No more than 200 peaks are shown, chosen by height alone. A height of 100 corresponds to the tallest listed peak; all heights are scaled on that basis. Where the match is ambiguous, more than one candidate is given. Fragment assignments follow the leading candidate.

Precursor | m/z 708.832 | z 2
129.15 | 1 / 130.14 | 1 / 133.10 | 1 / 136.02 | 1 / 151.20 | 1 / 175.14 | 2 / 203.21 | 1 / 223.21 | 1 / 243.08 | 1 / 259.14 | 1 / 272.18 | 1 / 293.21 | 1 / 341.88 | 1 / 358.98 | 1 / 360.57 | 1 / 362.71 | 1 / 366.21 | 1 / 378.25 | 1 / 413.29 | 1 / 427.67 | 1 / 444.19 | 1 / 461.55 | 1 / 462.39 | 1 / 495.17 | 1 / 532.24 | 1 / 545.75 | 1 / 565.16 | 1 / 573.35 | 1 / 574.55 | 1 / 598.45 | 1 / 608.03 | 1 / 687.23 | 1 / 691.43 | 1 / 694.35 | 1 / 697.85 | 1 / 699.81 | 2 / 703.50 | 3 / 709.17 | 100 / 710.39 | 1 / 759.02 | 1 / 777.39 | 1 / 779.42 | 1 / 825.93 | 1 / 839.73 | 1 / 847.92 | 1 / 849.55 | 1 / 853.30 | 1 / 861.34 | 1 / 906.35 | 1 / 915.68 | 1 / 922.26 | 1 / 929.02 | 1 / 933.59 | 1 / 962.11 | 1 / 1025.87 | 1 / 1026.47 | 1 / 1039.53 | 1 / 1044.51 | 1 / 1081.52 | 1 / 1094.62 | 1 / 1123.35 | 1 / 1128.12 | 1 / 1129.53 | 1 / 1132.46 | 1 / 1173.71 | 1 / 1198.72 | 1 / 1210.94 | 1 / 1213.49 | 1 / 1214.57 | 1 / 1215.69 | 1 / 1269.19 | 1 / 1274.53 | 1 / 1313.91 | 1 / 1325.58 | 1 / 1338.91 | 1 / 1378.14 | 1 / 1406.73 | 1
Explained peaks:
y3 +RLR: 444.19
y4 +E: 573.35
y7 +YAD: 922.26
y9^2 +YE: 608.03
b2 +MA: 203.21
b3 +Y: 366.21
b4 +E: 495.17
b9: 1129.53
prec-18^2: 699.81
imm. Y: 136.02
Call: MAYEYADERLR
Confidence: almost certain
Matched intensity: 6%; Backbone bonds with an ion: 6 of 10; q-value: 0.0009; Organism: Mus musculus; Observed mass: 1415.649 Da; Stretches of unproven order: M1-A2, Y5-D7, L10-R11

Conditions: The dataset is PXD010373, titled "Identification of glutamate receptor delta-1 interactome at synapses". Species sampled: Mus musculus. Experimental condition: strain: Swiss; material: brain synaptic membrane fraction; time: postnatal day 15; extract: immunoprecipitation, on-bead tryptic digest. The proteins had been digested by trypsin. Instrument used: Orbitrap Fusion Lumos. Fragmentation used: HCD. Expect fragment mass errors of up to 0.5 m/z.